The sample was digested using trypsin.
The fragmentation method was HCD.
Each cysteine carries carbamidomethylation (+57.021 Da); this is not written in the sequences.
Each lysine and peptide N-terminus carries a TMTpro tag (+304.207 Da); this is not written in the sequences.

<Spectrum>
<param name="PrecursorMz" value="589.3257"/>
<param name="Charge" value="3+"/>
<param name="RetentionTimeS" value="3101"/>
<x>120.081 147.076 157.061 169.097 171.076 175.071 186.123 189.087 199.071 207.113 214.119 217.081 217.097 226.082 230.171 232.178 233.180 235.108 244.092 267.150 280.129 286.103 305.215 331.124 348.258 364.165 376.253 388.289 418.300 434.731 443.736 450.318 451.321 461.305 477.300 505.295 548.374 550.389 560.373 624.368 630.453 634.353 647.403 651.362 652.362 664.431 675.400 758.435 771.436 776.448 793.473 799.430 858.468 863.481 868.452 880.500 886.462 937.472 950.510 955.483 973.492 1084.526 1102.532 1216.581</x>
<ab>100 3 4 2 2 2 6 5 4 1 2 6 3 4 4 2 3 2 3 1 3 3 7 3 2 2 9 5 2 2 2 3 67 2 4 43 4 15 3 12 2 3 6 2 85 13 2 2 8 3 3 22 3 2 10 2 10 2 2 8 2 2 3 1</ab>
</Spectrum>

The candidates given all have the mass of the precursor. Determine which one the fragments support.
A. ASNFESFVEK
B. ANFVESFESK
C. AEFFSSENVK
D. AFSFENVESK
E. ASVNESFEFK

Pick C, AEFFSSENVK.

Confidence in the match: 99%
Fragment annotation: 120.08 (immonium F); 652.36 (b3); 451.32 (y1); 505.30 (b2); 799.43 (b4); 550.39 (y2); 664.43 (y3); 624.37 (a3); 868.45 (b5-H2O); 886.46 (b5); 376.25 (b1); 955.48 (b6-H2O); 771.44 (a4); 305.22 (intact tag); 217.08 (internal SE); 186.12 (internal NV-CO); 647.40 (y3-NH3); 189.09 (internal SE-CO); 226.08 (internal EN-H2O); 199.07 (internal SE-H2O); 477.30 (a2); 157.06 (internal SS-H2O); 776.45 (y4-NH3); 217.10 (internal FS-H2O); 1102.53 (b7); 858.47 (a5); 331.12 (internal SEN); 793.47 (y4); 634.35 (b3-H2O); 244.09 (internal EN); 147.08 (internal SS-CO); 175.07 (internal SS); 973.49 (b6); 863.48 (y5-NH3); 235.11 (internal FS); 950.51 (y6-NH3); 214.12 (internal NV); 348.26 (a1); 880.50 (y5); 1084.53 (b7-H2O); 1216.58 (b8); 207.11 (internal FS-CO)